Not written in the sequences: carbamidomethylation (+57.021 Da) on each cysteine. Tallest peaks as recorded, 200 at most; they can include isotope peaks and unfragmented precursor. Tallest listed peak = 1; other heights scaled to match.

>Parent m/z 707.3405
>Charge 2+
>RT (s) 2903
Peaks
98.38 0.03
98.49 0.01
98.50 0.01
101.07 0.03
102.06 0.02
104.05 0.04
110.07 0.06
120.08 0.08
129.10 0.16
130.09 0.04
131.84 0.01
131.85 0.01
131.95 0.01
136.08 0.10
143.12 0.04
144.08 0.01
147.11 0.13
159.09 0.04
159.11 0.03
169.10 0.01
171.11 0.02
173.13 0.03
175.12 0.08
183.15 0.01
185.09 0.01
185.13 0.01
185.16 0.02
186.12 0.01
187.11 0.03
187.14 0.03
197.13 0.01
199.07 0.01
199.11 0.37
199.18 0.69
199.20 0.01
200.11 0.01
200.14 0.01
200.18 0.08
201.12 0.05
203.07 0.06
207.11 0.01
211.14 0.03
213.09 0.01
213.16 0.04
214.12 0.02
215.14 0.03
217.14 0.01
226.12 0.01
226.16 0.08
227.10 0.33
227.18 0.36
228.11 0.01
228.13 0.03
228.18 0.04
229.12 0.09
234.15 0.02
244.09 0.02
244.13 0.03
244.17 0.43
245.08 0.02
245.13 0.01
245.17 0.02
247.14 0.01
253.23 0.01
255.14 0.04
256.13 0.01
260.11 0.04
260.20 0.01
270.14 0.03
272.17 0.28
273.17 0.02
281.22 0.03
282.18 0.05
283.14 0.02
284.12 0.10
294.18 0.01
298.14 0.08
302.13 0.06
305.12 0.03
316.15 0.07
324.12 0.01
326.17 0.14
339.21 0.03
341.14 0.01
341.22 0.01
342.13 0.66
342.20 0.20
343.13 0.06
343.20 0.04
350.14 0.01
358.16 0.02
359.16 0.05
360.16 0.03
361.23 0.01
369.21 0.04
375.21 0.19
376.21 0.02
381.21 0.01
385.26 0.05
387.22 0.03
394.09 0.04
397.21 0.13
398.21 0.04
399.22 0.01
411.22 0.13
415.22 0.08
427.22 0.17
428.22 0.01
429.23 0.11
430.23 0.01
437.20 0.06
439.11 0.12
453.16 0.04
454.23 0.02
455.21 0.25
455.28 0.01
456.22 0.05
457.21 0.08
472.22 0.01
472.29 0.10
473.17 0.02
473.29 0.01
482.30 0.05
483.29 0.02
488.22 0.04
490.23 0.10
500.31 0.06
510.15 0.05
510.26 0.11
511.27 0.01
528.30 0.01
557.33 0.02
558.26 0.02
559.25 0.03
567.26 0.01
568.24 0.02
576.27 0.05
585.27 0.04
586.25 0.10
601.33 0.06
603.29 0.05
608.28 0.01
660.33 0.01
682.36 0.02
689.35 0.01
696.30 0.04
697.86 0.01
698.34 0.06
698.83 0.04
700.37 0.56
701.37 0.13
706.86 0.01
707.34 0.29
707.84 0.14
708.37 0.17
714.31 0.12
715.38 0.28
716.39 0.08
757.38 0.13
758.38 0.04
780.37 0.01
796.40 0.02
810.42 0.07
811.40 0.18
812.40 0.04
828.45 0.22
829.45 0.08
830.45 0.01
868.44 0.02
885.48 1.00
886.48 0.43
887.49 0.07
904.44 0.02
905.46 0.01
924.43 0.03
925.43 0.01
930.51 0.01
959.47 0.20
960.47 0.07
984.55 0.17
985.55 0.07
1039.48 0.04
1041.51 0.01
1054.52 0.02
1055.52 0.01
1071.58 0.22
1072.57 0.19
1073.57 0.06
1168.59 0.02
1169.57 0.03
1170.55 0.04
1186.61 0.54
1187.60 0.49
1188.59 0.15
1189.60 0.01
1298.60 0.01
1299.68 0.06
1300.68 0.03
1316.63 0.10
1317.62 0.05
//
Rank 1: PEDLMQPIDMPK [0.99]
Mods: none
Theoretical neutral mass: 1412.6680 Da
Precursor mass error: -1.1 ppm
Intensity explained: 37%
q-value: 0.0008
From protein: SHSP domain-containing protein (PSYICH_LOCUS12577, A0A9P0D5B1)
Residues: 35-46
Protein's organism: Psylliodes chrysocephalus
Observed mass: 1412.666 Da
Cleavage: one end was not made by the enzyme
Fragment assignments: 101.07 = immonium Q; 102.06 = immonium E; 104.05 = immonium M; 129.10 = y1-H2O; 130.09 = y1-NH3; 147.11 = y1; 199.11 = a2; 200.11 = a2 M+1; 226.16 = y2-H2O; 227.10 = b2; 228.11 = b2 M+1; 244.17 = y2; 245.17 = y2 M+1; 324.12 = b3-H2O; 326.17 = PID internal; 342.13 = b3; 343.13 = b3 M+1; 358.16 = EDL internal; 360.16 = DLM internal; 375.21 = y3; 376.21 = y3 M+1; 427.22 = a4; 437.20 = b4-H2O; 454.23 = QPID internal; 455.21 = b4; 456.22 = b4 M+1; 457.21 = PIDM internal; 472.22 = y4-H2O; 488.22 = DLMQ internal; 490.23 = y4; 558.26 = a5; 568.24 = b5-H2O; 586.25 = b5; 682.36 = y6-H2O; 696.30 = b6-H2O; 698.34 = parent-H2O++; 698.83 = parent-NH3++; 700.37 = y6; 701.37 = y6 M+1; 707.34 = parent++; 707.84 = parent++ M+1; 714.31 = b6; 810.42 = y7-H2O; 811.40 = y7-NH3; 959.47 = y8; 960.47 = y8 M+1; 1039.48 = b9; 1169.57 = y10-H2O; 1170.55 = y10-NH3; 1316.63 = y11; 1317.62 = y11 M+1

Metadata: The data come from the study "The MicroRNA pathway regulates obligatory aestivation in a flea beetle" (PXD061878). Species sampled: Psylliodes chrysocephalus. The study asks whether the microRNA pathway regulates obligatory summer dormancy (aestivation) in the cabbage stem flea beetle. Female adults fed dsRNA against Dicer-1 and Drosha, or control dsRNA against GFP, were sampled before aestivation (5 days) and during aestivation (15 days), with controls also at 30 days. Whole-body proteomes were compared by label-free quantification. Sample details: material: whole body, adult females (pool of 4). The proteins had been digested by trypsin. The instrument in this experiment was Q Exactive; ions were fragmented by HCD.